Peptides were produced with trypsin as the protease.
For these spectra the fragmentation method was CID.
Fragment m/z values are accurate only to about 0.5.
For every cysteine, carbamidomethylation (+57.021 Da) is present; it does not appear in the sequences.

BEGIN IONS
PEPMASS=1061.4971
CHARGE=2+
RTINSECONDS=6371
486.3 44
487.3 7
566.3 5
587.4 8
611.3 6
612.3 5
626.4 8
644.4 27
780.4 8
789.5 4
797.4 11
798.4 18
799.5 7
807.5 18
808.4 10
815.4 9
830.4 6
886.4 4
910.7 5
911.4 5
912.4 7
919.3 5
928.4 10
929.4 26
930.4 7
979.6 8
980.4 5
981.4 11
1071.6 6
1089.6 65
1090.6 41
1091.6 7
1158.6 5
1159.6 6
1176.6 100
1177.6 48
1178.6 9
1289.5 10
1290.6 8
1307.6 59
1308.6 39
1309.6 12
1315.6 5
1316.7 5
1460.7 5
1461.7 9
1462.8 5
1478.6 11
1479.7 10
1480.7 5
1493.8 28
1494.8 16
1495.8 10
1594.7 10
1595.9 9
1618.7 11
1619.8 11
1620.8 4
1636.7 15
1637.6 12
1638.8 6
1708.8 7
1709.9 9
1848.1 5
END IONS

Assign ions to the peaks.
1176.6: y11; 1089.6: y10; 1307.6: y12; 1177.6: y11 M+1; 486.3: y4; 1308.6: y12 M+1; 1493.8: y13; 644.4: y6; 929.4: b8-NH3; 807.5: y7; 798.4: b7-NH3; 1494.8: y13 M+1; 1636.7: b15; 1637.6: b15 M+1; 1478.6: b13; 797.4: b7-H2O; 1619.8: b15-H2O M+1; 1618.7: b15-H2O; 928.4: b8-H2O; 1479.7: b13 M+1; 808.4: y7 M+1; 1594.7: y14; 1289.5: y12-H2O; 1595.9: y14 M+1; 1709.9: y15 M+1; 1461.7: b13-NH3; 815.4: b7; 626.4: y6-H2O; 587.4: y5; 930.4: b8-NH3 M+1; 1708.8: y15; 487.3: y4 M+1; 799.5: b7-NH3 M+1; 1071.6: y10-H2O; 611.3: b6-H2O; 1158.6: y11-H2O; 1460.7: b13-H2O; 1462.8: b13-NH3 M+1; 1315.6: b12

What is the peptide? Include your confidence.
VNAENTWMSGPQYGTPIEK
Chance of being right: 0.99
Other possibilities: -

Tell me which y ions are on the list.
y4, y5, y6, y7, y10, y11, y12, y13, y14 and y15.

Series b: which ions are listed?
b7, b12, b13 and b15.

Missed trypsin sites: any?
Zero.

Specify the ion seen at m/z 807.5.
Peak at m/z 807.5, assigned y7: the last 7 residues (YGTPIEK), charge 1+.